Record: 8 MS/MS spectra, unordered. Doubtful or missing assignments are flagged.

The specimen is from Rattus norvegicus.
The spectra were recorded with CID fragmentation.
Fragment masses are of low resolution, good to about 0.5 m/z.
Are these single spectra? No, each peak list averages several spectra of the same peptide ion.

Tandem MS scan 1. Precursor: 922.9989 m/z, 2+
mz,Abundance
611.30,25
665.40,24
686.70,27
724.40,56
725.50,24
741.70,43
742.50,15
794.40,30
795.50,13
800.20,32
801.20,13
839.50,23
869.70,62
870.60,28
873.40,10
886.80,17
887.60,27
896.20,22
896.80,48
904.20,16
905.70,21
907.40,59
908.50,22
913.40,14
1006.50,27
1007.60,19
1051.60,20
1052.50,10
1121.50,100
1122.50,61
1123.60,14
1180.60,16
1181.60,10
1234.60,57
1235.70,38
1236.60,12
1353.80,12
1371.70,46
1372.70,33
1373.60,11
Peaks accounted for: y6 = 665.40, y7 +E = 794.40, y8 +L = 907.40, y9 +V = 1006.50, y10 +D = 1121.50, y11 +I = 1234.60, y12 +H = 1371.70, y14^2 +VQ = 800.20, y15^2 +F = 873.40, b5 = 611.30, b6 +I = 724.40, b7 +D = 839.50, b9 +VL = 1051.60, b10 +E = 1180.60, b6 iso1 = 725.50, y7 iso1 = 795.50, y8 iso1 = 908.50, y9 iso1 = 1007.60, b9 iso1 = 1052.50, y10 iso1 = 1122.50, b10 iso1 = 1181.60, y11 iso1 = 1235.70, y12 iso1 = 1372.70
ID: VFVQHIDVLENSLGFK (99%)
PTMs: none

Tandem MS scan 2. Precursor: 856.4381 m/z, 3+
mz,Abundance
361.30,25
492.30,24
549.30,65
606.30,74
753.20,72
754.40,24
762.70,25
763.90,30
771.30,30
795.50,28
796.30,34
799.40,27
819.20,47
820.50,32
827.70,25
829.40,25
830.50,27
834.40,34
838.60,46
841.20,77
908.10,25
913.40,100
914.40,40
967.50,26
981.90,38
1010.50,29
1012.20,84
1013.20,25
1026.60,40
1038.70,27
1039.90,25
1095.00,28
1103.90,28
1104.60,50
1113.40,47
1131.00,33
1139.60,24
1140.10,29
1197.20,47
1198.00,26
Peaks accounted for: y3 +ADR = 361.30, y4 +M = 492.30, y5 +G = 549.30, y6 +G = 606.30, y7 +F = 753.20, y8 +C[Carbamidomethyl] = 913.40, y9 +L = 1026.60, y10 +S = 1113.40, b14^2 = 771.30, b16^2 +LC[Carbamidomethyl] = 908.10, b17^2 +F = 981.90, b18^2 +G = 1010.50, b19^2 +G = 1038.70, b21^2 +MA = 1139.60, b22^2 +D = 1197.20, b8-18 = 838.60, b9-18 = 967.50, b14-18^2 = 762.70, b15-18^2 = 819.20, b20-18^2 = 1095.00, y8 iso1 = 914.40
ID: VLFKPGTIEVQELSLC[Carbamidomethyl]FGGMADR (99%)
PTMs: carbamidomethylation on C16

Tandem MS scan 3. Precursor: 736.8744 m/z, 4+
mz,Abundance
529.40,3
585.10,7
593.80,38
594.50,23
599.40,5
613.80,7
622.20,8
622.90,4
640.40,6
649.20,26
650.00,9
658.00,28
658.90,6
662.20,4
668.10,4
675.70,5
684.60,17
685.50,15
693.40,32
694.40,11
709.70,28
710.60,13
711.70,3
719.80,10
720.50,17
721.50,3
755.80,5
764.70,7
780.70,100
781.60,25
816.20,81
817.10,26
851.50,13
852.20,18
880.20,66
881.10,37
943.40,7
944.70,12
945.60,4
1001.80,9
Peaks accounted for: y12^2 = 709.70, y14^2 +AA = 780.70, y15^2 +A = 816.20, y16^2 +A = 851.50, y17^2 +G = 880.20, y18^2 +E = 944.70, y19^2 +N = 1001.80, b5 = 599.40, b9 = 943.40, b10^2 +N = 529.40, b11^2 +E = 593.80, b12^2 +G = 622.20, b13^2 +A = 658.00, b14^2 +A = 693.40, b15-18^2 = 719.80
ID: RLSLESEGANEGAAAAPELSALEEAFRR (90%)
PTMs: none

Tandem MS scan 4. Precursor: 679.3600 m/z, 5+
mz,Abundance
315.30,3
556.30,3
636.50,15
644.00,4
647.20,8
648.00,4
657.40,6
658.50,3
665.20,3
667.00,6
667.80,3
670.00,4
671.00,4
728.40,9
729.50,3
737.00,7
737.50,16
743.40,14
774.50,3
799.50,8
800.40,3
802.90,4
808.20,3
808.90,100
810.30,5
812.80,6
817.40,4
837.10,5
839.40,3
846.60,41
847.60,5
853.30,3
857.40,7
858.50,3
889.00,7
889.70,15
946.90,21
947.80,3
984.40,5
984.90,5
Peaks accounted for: y3 +PAK = 315.30, y5 +LK = 556.30, y7 +GD = 728.40, y8 +E = 857.40, b19^3 = 743.40, b21^3 +PV = 808.90, b22^3 +I = 846.60, b25^3 +EGD = 946.90, y8-18 = 839.40, y7 iso1 = 729.50, y8 iso1 = 858.50
ID: TDRPLPENPYHSRPRPEPSPVIEGDLKPAK (90%)
PTMs: none

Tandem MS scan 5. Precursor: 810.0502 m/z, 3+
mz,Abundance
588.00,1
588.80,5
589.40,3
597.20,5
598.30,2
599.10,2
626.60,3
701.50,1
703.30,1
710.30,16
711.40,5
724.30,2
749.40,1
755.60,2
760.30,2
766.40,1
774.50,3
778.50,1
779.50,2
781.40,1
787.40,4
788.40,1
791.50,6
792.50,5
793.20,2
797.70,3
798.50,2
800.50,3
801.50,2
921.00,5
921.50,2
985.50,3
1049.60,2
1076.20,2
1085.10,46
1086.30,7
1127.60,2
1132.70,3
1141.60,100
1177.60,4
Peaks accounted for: b15^2 = 800.50, b17^2 +QL = 921.00, b18^2 +E = 985.50, b20^2 +QA = 1085.10, b21^2 +I = 1141.60, b15-18^2 = 791.50, b21-18^2 = 1132.70
ID: VPSPGSSEDDLQEEEQLEQAIK (60%) / other (40%)

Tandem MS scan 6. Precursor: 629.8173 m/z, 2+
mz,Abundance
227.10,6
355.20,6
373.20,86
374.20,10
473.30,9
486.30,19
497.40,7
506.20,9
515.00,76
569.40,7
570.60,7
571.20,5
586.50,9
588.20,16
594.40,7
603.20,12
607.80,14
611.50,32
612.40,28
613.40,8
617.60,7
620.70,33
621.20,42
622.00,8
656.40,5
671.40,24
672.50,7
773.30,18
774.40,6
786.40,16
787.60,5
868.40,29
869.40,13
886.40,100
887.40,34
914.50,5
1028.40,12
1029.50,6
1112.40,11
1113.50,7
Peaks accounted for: y3 +PEK = 373.20, y4 +I = 486.30, y6 +GK = 671.40, y7 +D = 786.40, y8 +Q = 914.50, y9 +N = 1028.40, y9^2 = 515.00, b4 = 473.30, b5 +D = 588.20, b7 +GK = 773.30, b8 +I = 886.40, b10 +PE = 1112.40, y3-18 = 355.20, b5-17 = 571.20, b8-18 = 868.40, precursor-18^2 = 621.20, y3 iso1 = 374.20, y6 iso1 = 672.50, b7 iso1 = 774.40, y7 iso1 = 787.60, b8 iso1 = 887.40, y9 iso1 = 1029.50, b10 iso1 = 1113.50
ID: TENQDGKIPEK (99%)
PTMs: none

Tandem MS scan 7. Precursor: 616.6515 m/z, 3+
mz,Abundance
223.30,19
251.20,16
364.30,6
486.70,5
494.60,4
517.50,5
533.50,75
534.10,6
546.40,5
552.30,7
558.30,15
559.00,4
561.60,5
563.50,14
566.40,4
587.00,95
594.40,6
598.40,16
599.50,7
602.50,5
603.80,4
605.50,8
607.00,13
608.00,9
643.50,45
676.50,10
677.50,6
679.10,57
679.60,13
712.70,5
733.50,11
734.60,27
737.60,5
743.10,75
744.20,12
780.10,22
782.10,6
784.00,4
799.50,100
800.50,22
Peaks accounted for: y9^2 = 558.30, y10^2 +G = 587.00, y11^2 +I = 643.50, y12^2 +A = 679.10, y13^2 +Q = 743.10, y14^2 +I = 799.50, y14^3 = 533.50, b2 +SY = 251.20, b3 +I = 364.30, b5 +QA = 563.50, b6 +I = 676.50, b7 +G = 733.50, a2 = 223.30, b6 iso1 = 677.50
ID: SYIQAIGNLNDLFHSR (90%)
PTMs: none

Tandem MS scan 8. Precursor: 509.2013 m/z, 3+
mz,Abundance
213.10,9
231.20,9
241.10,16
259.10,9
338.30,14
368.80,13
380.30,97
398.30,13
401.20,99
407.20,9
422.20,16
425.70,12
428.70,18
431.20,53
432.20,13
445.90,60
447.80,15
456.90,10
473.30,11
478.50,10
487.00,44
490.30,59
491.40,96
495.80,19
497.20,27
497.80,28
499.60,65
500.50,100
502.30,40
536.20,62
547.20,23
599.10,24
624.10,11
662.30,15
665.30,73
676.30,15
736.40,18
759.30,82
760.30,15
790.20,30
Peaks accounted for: y3 +C[Carbamidomethyl]DK = 422.20, y4 +N = 536.20, y5 +E = 665.30, y6 +A = 736.40, y6^2 = 368.80, y7^2 +N = 425.70, y8^2 +E = 490.30, b5 = 547.20, b6 +E = 676.30, b7 +N = 790.20, b8^2 +A = 431.20, b9^2 +E = 495.80
ID: TC[Carbamidomethyl]VADENAENC[Carbamidomethyl]DK (99%)
PTMs: carbamidomethylation on C2 and carbamidomethylation on C11